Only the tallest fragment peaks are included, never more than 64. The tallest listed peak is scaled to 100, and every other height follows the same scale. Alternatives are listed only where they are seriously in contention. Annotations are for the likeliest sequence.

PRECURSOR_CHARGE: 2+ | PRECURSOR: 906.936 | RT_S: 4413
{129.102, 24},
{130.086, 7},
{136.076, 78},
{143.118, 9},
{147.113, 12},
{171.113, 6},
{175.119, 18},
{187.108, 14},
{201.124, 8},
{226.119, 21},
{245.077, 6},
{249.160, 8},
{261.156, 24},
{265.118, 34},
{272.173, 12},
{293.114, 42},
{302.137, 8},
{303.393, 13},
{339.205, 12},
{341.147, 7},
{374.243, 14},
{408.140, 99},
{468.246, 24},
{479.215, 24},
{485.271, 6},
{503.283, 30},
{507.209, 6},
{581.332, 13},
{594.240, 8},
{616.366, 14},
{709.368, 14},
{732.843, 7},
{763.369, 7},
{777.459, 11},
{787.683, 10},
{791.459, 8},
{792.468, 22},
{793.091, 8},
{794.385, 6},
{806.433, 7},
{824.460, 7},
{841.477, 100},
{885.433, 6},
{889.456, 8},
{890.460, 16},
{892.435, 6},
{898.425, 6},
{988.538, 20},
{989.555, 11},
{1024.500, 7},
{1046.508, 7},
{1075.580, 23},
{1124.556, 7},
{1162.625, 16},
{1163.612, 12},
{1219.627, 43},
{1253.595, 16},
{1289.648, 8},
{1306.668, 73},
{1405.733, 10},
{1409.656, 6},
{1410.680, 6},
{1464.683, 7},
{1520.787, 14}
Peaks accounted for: y1 +K (147.113), y2 +N (261.156), y3 +I (374.243), y4 +E (503.283), y5 +I (616.366), y7 +PQ (841.477), y8 +F (988.538), y9 +S (1075.580), y10 +S (1162.625), y11 +G (1219.627), y12 +S (1306.668), y13 +V (1405.733), b2 +YE (293.114), b3 +D (408.140), b4 +V (507.209), b5 +S (594.240), y1-H2O (129.102), y1-NH3 (130.086), y4-H2O (485.271), y7-NH3 (824.460), y12-NH3 (1289.648), a2 (265.118), a4 (479.215), precursor-NH3++ (898.425), int VS (187.108), int PQ (226.119), int ED (245.077), int DVS (302.137), int PQI (339.205), int PQIE (468.246), int PQIEI (581.332), immonium Y (136.076)
Peptide call: YEDVSGSSFPQIEINK 0.99
Intensity explained: 73%; Bonds covered: 13 of 15; Source protein: DnaJ homolog subfamily C member 11 (DNAJC11, Q9NVH1); Position in protein: 146-161; Taxon: Homo sapiens

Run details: In terms of species, the sample is from Homo sapiens. The sample: material: cells; extract: anti-Flag immunoprecipitation. Enzymatic digestion was performed using trypsin. Mass spectrometer: Q Exactive HF. Fragmentation method: HCD.